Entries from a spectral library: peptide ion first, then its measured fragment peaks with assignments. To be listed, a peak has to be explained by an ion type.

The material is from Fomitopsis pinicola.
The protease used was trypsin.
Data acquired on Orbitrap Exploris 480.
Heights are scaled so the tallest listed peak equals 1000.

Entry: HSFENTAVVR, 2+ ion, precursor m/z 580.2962
175.119,291 = y1
197.104,142 = a2
207.090,65 = b2-H2O
225.098,596 = b2
257.161,58 = y2-NH3
274.187,49 = y2
444.295,48 = y4
571.291,421 = precursor-H2O^2
659.383,195 = y6
788.424,262 = y7
886.395,57 = b8
935.493,787 = y8
1022.522,1000 = y9
Confidence in the match: 99%

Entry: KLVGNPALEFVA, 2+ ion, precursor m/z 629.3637
120.081,1000 = imm(F)
189.124,134 = y2
219.149,101 = internal-FV-CO
247.144,77 = internal-FV
305.189,70 = b6^2
340.709,102 = b7^2
411.225,76 = internal-PALE
495.295,84 = b5-NH3
512.320,128 = b5
680.410,151 = b7
793.497,159 = b8
922.532,565 = b9
1069.606,389 = b10
Confidence in the match: 99%

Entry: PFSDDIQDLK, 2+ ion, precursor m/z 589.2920
120.081,457 = imm(F)
129.103,419 = y1-H2O
130.086,122 = y1-NH3
147.113,266 = y1
217.134,1000 = a2
245.129,271 = b2
260.197,311 = y2
318.096,81 = internal-SDD
375.225,140 = y3
503.287,105 = y4
562.212,165 = b5
616.364,124 = y5
933.451,633 = y8
1080.529,403 = y9
Confidence in the match: 99%